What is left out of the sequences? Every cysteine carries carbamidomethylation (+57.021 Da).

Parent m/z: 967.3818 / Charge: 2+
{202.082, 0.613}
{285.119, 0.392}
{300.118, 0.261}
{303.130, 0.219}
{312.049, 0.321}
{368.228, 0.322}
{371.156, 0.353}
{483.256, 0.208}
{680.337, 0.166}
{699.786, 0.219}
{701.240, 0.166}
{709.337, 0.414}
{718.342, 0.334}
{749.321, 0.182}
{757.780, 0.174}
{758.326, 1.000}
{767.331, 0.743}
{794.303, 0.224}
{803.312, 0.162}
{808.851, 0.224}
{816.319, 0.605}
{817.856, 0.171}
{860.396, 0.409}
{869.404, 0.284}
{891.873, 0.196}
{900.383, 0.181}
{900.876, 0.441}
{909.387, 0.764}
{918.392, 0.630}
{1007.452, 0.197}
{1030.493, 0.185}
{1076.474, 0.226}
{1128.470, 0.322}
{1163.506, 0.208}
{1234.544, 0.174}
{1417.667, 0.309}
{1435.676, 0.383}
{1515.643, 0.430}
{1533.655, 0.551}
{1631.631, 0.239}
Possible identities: {"NSTPSDASS[Phospho]TKNT[Phospho]DHIV": "toss-up", "NSTPSDAS[Phospho]STKNT[Phospho]DHIV": "long shot", "NSTPSDASST[Phospho]KNT[Phospho]DHIV": "long shot", "NSTPSDASS[Phospho]T[Phospho]KNTDHIV": "long shot"}
Positional isomers that this scan does not fully resolve.
Precursor neutral mass: 1932.749 Da
Annotated peaks (best match):
{202.082, 0.613} "b2"
{285.119, 0.392} "b3-H2O"
{300.118, 0.261} "internal-PSD"
{303.130, 0.219} "b3"
{312.049, 0.321} "?"
{368.228, 0.322} "y3"
{371.156, 0.353} "internal-PSDA"
{483.256, 0.208} "y4"
{680.337, 0.166} "y6-H3PO4"
{699.786, 0.219} "?"
{701.240, 0.166} "?"
{709.337, 0.414} "?"
{718.342, 0.334} "?"
{749.321, 0.182} "?"
{757.780, 0.174} "?"
{758.326, 1.000} "?"
{767.331, 0.743} "y14-H3PO4^2+"
{794.303, 0.224} "?"
{803.312, 0.162} "b15-H3PO4^2+"
{808.851, 0.224} "?"
{816.319, 0.605} "y14^2+"
{817.856, 0.171} "y15-H3PO4^2+"
{860.396, 0.409} "?"
{869.404, 0.284} "?"
{891.873, 0.196} "?"
{900.383, 0.181} "?"
{900.876, 0.441} "?"
{909.387, 0.764} "?"
{918.392, 0.630} "p-H3PO4^2+"
{1007.452, 0.197} "y8"
{1030.493, 0.185} "?"
{1076.474, 0.226} "y9-H3PO4"
{1128.470, 0.322} "?"
{1163.506, 0.208} "y10-H3PO4"
{1234.544, 0.174} "y11-H3PO4"
{1417.667, 0.309} "?"
{1435.676, 0.383} "?"
{1515.643, 0.430} "?"
{1533.655, 0.551} "y14-H3PO4"
{1631.631, 0.239} "y14"

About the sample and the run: The study's record names Saccharomyces cerevisiae and Homo sapiens. Recorded for this sample: extract: phosphopeptides (Fe(III)-IMAC enrichment). MS/MS acquired on Orbitrap Fusion Lumos.